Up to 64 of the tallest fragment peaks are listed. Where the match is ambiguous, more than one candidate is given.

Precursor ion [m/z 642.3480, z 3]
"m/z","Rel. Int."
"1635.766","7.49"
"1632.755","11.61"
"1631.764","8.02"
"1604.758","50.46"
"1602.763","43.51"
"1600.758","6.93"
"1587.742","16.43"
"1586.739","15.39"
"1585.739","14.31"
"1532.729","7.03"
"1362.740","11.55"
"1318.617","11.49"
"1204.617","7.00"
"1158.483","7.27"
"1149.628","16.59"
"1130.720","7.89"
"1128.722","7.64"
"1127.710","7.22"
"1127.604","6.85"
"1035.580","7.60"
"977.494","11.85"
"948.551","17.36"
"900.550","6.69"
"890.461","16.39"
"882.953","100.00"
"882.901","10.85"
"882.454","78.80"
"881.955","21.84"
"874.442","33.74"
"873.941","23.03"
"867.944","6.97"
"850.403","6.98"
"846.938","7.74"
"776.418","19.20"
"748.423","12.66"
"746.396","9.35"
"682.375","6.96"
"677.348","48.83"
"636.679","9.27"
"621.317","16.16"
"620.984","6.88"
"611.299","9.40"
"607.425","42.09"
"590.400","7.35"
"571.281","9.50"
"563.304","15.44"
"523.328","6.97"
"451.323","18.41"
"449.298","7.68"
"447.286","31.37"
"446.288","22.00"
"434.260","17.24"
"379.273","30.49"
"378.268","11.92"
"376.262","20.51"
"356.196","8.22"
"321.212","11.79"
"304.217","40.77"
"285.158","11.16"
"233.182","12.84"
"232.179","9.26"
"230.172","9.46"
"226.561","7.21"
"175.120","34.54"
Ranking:
1) [TMTpro]-EENVNSPEDK[TMTpro]R - 99%
PTMs: a TMTpro tag on the N-terminus and a TMTpro tag on K10 | Elemental formula: C68[13C]14H135N19[15N]4O29 | Intensity explained: 31% | Backbone bonds with an ion: 8 of 10 | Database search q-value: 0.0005 | Residues the ladder does not order: P7-D9
Assigned peaks: 175.120 [y1], 607.425 [y2], 304.217 [y2(2+)], 948.551 [y5], 1035.580 [y6], 1149.628 [y7], 1362.740 [y9], 746.396 [y10(2+)], 434.260 [b1], 563.304 [b2], 677.348 [b3], 776.418 [b4], 890.461 [b5], 977.494 [b6], 1318.617 [b9], 590.400 [y2-17], 748.423 [a4], 636.679 [precursor-17(3+)]

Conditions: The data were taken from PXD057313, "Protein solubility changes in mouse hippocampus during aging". The sample material stems from Mus musculus. Digestion protease: trypsin. Instrument = Orbitrap Exploris 480; fragmentation = HCD.